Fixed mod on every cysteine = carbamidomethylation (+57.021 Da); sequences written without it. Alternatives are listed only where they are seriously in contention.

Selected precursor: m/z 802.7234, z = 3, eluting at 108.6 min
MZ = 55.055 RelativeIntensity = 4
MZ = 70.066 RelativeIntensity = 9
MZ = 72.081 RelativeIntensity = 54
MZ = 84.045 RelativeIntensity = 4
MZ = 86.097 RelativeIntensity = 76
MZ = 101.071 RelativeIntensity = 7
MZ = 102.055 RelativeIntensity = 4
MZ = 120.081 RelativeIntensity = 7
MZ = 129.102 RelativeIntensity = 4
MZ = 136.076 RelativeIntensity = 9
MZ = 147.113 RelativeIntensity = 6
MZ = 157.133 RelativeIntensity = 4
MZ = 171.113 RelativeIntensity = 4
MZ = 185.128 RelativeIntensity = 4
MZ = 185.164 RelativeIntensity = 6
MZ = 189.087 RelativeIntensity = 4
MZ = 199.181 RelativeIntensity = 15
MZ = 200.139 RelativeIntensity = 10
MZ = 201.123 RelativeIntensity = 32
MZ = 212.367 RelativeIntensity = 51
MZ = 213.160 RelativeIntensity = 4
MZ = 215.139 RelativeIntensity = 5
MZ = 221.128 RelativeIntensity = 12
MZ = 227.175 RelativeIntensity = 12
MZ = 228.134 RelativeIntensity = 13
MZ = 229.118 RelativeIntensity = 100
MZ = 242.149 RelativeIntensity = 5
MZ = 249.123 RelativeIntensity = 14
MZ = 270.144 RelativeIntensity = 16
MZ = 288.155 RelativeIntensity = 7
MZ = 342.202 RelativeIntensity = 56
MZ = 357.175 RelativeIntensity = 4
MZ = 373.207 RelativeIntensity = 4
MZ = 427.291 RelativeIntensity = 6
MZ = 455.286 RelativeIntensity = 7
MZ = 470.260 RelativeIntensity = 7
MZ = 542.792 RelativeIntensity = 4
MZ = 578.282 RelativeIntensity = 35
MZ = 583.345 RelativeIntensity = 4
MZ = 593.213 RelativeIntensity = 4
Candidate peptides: {"VEIIQDLENMM(ox)ATHIQTFEK": 0.50, "VEIIQDLENM(ox)MATHIQTFEK": 0.35}
The site of the modification is ambiguous.
Protein's organism: Cryptococcus neoformans
Precursor neutral mass: 2405.148 Da
Marked peaks, assuming the first: 72.081 [V immonium], 84.045 [E-H2O immonium], 86.097 [L/I immonium], 101.071 [Q immonium], 102.055 [E immonium], 120.081 [F immonium], 129.102 [y1-H2O], 147.113 [y1], 199.181 [internal II-CO], 201.123 [a2], 221.128 [internal TF-CO], 227.175 [internal II], 229.118 [b2], 242.149 [internal IQ], 249.123 [internal TF], 342.202 [b3], 357.175 [internal IQD], 427.291 [a4], 455.286 [b4], 470.260 [internal IIQD], 583.345 [b5]

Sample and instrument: The sample under study is from Cryptococcus neoformans VNI. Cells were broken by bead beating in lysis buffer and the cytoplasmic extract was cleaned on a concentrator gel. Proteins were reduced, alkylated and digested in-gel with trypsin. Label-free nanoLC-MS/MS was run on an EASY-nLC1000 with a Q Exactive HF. Sample details: strain: clinical isolate 2807 (VNI); material: cytoplasmic protein extract of yeast cells; medium: minimal medium. The protease here was trypsin. For these measurements the instrument was Q Exactive HF.